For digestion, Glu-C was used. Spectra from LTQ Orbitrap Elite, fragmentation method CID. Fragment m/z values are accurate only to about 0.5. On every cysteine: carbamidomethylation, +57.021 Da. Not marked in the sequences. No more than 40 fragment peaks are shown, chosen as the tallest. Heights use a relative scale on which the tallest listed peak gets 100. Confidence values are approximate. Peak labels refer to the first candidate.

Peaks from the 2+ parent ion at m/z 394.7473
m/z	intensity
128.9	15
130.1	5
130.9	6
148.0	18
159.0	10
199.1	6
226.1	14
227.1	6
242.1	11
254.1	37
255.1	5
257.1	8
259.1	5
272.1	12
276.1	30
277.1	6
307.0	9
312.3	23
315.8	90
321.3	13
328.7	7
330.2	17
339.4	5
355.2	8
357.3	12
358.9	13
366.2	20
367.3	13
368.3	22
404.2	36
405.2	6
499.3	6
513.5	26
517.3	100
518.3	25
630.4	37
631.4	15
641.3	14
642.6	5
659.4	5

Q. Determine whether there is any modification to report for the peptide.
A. No.

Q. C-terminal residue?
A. The residue is glutamate (E).

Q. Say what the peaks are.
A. 517.3 (y_4) | 315.8 (y_5++) | 630.4 (y_5) | 254.1 (b_3-H2O) | 404.2 (y_3) | 276.1 (y_2) | 518.3 (y_4 isotope) | 366.2 (y_6++) | 148.0 (y_1) | 631.4 (y_5 isotope) | 641.3 (b_6) | 321.3 (b_6++) | 272.1 (b_3) | 159.0 (b_2) | 257.1 (b_5++) | 499.3 (y_4-H2O) | 405.2 (y_3 isotope)

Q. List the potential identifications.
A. GTIIKKE
Confidence: 99%

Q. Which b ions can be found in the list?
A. b2, b3, b5 and b6.

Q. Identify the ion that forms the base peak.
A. You are looking at y_4 at m/z 517.3, which corresponds to the last 4 residues (IKKE), charge 1+.

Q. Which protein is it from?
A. Uncharacterized protein C458.02c (SPAC458.02c, Q9P3W6), residues 334 to 340.

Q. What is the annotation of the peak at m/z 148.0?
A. The peak at m/z 148.0 is y_1: the last residue (E), charge 1+.